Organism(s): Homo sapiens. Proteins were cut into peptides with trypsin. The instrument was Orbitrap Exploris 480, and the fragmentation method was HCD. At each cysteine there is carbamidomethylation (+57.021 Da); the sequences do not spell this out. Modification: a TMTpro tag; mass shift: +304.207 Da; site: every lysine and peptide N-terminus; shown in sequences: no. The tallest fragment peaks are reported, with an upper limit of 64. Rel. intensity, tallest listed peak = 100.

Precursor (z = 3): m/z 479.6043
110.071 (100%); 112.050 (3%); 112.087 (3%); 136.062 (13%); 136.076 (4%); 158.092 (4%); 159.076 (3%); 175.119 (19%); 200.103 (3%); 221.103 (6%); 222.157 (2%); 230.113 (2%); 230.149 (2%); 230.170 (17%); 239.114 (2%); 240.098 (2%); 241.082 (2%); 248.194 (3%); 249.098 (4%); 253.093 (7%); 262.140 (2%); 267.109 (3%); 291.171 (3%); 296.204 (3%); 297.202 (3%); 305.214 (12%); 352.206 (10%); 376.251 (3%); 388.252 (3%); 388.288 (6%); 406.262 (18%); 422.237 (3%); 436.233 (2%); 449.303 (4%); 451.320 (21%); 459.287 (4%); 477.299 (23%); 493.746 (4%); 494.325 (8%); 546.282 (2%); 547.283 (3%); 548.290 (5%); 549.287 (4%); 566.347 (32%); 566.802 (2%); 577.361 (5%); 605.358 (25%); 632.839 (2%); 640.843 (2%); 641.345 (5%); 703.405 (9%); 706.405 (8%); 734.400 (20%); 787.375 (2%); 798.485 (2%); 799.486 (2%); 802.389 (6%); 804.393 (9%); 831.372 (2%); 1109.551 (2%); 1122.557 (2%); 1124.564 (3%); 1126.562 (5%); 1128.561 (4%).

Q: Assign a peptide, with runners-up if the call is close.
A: TAQEHDK - 99%

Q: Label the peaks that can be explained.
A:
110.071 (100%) [imm H]; 112.050 (3%) [none]; 112.087 (3%) [none]; 136.062 (13%) [none]; 136.076 (4%) [none]; 158.092 (4%) [none]; 159.076 (3%) [none]; 175.119 (19%) [none]; 200.103 (3%) [internal AQ]; 221.103 (6%) [none]; 222.157 (2%) [none]; 230.113 (2%) [none]; 230.149 (2%) [none]; 230.170 (17%) [none]; 239.114 (2%) [internal EH-28]; 240.098 (2%) [none]; 241.082 (2%) [none]; 248.194 (3%) [none]; 249.098 (4%) [internal EH-18]; 253.093 (7%) [internal HD]; 262.140 (2%) [none]; 267.109 (3%) [internal EH]; 291.171 (3%) [none]; 296.204 (3%) [none]; 297.202 (3%) [none]; 305.214 (12%) [whole tag]; 352.206 (10%) [y3^2]; 376.251 (3%) [none]; 388.252 (3%) [none]; 388.288 (6%) [none]; 406.262 (18%) [b1]; 422.237 (3%) [none]; 436.233 (2%) [b5^2]; 449.303 (4%) [a2]; 451.320 (21%) [y1]; 459.287 (4%) [b2-18]; 477.299 (23%) [b2]; 493.746 (4%) [b6^2]; 494.325 (8%) [none]; 546.282 (2%) [none]; 547.283 (3%) [none]; 548.290 (5%) [none]; 549.287 (4%) [none]; 566.347 (32%) [y2]; 566.802 (2%) [none]; 577.361 (5%) [a3]; 605.358 (25%) [b3]; 632.839 (2%) [none]; 640.843 (2%) [none]; 641.345 (5%) [none]; 703.405 (9%) [y3]; 706.405 (8%) [a4]; 734.400 (20%) [b4]; 787.375 (2%) [none]; 798.485 (2%) [none]; 799.486 (2%) [none]; 802.389 (6%) [none]; 804.393 (9%) [none]; 831.372 (2%) [none]; 1109.551 (2%) [none]; 1122.557 (2%) [none]; 1124.564 (3%) [none]; 1126.562 (5%) [none]; 1128.561 (4%) [none].